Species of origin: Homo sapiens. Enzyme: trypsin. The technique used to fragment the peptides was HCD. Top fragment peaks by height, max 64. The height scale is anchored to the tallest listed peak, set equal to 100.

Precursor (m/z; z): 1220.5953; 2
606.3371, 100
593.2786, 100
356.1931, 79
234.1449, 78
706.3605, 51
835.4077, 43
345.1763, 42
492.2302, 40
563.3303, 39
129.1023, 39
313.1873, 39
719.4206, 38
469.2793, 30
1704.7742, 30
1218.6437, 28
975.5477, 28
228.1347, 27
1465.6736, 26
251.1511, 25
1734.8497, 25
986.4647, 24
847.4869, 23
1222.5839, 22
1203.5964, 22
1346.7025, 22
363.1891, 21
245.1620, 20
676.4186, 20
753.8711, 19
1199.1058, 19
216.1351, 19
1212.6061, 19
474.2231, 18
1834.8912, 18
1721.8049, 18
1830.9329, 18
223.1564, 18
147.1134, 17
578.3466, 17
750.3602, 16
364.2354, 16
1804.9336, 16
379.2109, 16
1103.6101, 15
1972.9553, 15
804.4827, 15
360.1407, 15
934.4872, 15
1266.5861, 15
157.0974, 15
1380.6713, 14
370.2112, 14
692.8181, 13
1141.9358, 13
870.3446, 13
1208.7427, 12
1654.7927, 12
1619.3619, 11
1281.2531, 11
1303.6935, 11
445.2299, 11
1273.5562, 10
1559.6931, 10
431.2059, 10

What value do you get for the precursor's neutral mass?
First m/z − 1.00728, then × 2: 2439.176 Da.

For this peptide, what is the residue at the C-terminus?
Lysine (K)

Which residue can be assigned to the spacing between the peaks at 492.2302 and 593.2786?
Taking the difference yields 101.0484, in agreement with threonine (T), residue mass 101.0477.

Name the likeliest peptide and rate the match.
[Carbamyl]-LAQIHIQQQDQC[Carbamidomethyl]VEITEESK
Reliability: 99%

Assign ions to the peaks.
y1 = 147.1134, y2 = 234.1449, y3 = 363.1891, y4 = 492.2302, y5 = 593.2786, y6 = 706.3605, y7 = 835.4077, y8 = 934.4872, y10 = 1222.5839, y12 = 1465.6736, y16^2 = 986.4647, b1 = 157.0974, b2 = 228.1347, b3 = 356.1931, b4 = 469.2793, b5 = 606.3371, b6 = 719.4206, b7 = 847.4869, b8 = 975.5477, b9 = 1103.6101, b10 = 1218.6437, b11 = 1346.7025, b12^2 = 753.8711, b14 = 1734.8497, y2-H2O = 216.1351, y3-H2O = 345.1763, y4-H2O = 474.2231, a1 = 129.1023, a5 = 578.3466, int IH-CO = 223.1564, int IH = 251.1511, int AQI = 313.1873, int TEE = 360.1407, int IHI = 364.2354, int IQQ = 370.2112, int QIH = 379.2109

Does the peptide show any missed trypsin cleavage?
Missed sites: 0.

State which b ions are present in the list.
b1, b2, b3, b4, b5, b6, b7, b8, b9, b10, b11, b12 and b14.